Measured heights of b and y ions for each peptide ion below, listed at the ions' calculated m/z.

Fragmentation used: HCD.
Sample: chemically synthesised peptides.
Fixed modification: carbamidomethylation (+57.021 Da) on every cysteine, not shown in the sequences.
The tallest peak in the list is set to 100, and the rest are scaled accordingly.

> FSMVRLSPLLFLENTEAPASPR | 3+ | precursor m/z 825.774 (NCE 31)
175.1190 5 y1+
272.1717 16 y2+
359.2037 14 y3+
527.2936 100 y5+
572.8310 8 b10++
598.3307 69 y6+
646.3652 24 b11++
727.3734 53 y7+
828.4210 32 y8+
942.4639 56 y9+
1071.5065 37 y10+
1184.5906 12 y11+
1291.7231 44 b11+
1404.8073 18 b12+

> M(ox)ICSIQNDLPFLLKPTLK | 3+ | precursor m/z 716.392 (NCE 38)
147.1128 14 y1+
260.1969 14 y2+
261.1267 31 b2+
361.2445 7 y3+
406.7838 3 y7++
421.1574 41 b3+
458.2973 100 y4+
480.3181 6 y8++
508.1894 12 b4+
528.8444 19 y9++
585.3865 2 y10++
586.3923 34 y5+
621.2735 8 b5+
699.4763 26 y6+
749.3320 7 b6+
763.9507 1 y13++
812.5604 22 y7+
863.3750 1 b7+
959.6288 17 y8+
978.4019 8 b8+
1056.6815 56 y9+
1091.4860 1 b9+
1169.7656 5 y10+
1284.7926 4 y11+
1398.8356 4 y12+
1526.8940 1 y13+
1887.0408 1 y16+

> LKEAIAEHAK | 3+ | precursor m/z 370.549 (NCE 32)
147.1128 13 y1+
178.1080 7 y3++
218.1499 28 y2+
242.1863 11 b2+
242.6293 2 y4++
278.1479 11 y5++
334.6899 8 y6++
355.2088 60 y3+
370.2085 15 y7++
371.2289 13 b3+
434.7298 2 y8++
442.2660 18 b4+
484.2514 30 y4+
498.7773 3 y9++
555.2885 100 y5+
668.3726 22 y6+
739.4097 17 y7+
868.4523 9 y8+

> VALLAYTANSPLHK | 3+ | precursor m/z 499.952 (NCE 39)
147.1128 58 y1+
171.1128 100 b2+
284.1717 65 y2+
284.1969 18 b3+
348.1954 18 y6++
434.2378 8 y8++
494.3085 47 y4+
515.7695 7 y9++
581.3406 30 y5+
695.3835 44 y6+
766.4206 44 y7+
867.4683 55 y8+
1030.5316 25 y9+
1101.5687 24 y10+
1101.5939 24 b11+

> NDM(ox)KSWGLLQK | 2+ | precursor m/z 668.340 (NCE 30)
147.1128 46 y1+
230.0771 22 b2+
275.1714 39 y2+
377.1125 23 b3+
388.2554 29 y3+
501.3395 6 y4+
553.8050 74 y9++
558.3610 37 y5+
611.3184 24 y10++
744.4403 42 y6+
831.4723 100 y7+
835.3403 5 b7+
948.4244 17 b8+
959.5673 37 y8+
1061.5084 19 b9+
1189.5670 6 b10+

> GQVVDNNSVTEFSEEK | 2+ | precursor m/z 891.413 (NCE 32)
147.1128 4 y1+
186.0873 100 b2+
276.1554 11 y2+
285.1557 49 b3+
384.2242 4 b4+
405.1980 4 y3+
492.2300 18 y4+
639.2985 28 y5+
768.3410 12 y6+
869.3887 34 y7+
968.4571 10 y8+
1055.4891 13 y9+
1169.5321 10 y10+
1283.5750 9 y11+
1398.6019 20 y12+
1497.6704 12 y13+
1596.7388 3 y14+